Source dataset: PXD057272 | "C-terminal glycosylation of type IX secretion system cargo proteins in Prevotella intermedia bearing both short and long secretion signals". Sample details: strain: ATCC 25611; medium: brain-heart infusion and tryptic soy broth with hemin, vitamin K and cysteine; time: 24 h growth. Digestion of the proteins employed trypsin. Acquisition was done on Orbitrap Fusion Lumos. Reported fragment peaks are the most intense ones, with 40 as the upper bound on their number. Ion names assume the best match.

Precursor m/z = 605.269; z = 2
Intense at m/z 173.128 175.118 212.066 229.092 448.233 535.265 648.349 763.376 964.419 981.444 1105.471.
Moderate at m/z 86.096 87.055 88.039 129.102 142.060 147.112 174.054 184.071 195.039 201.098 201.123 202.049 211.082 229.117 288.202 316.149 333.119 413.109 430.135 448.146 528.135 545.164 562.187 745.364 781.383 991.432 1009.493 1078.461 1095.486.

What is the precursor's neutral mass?
1208.523 Da, obtained as 2 × (m/z − 1.00728).

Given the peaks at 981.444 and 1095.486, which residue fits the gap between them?
The spacing comes out at 114.042. That corresponds to asparagine (N), residue mass 114.043.

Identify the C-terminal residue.
R = arginine.

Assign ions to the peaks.
175.118  y1+ +R
288.202  y2+ +L
448.233  y3+ +C(+57.02)
535.265  y4+ +S
648.349  y5+ +L
763.376  y6+ +D
981.444  y7+ +W(+31.99)
1095.486  y8+ +N
229.092  b2+ +NN
562.187  b4+ +W(+31.99)D
745.364  y6-H2O+
964.419  y7-NH3+
1078.461  y8-NH3+
211.082  b2-H2O+
212.066  b2-NH3+
430.135  b3-NH3+
545.164  b4-NH3+
87.055  a1+
201.098  a2+
173.128  internal LS-CO
201.123  internal LS
229.117  internal DL
316.149  internal DLS
333.119  internal NW(+31.99)
448.146  internal NW(+31.99)D
86.096  immonium L/I
88.039  immonium D

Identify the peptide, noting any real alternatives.
NNW(+31.99)DLSC(+57.02)LR
Estimated confidence: probable

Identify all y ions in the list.
y1, y2, y3, y4, y5, y6, y7 and y8.

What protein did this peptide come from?
Uncharacterized protein (CTM46_03220, A0A2D3LJ10), residues 208 to 216 (not unique: other genes encoding it, 9).

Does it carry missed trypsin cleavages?
No site was missed.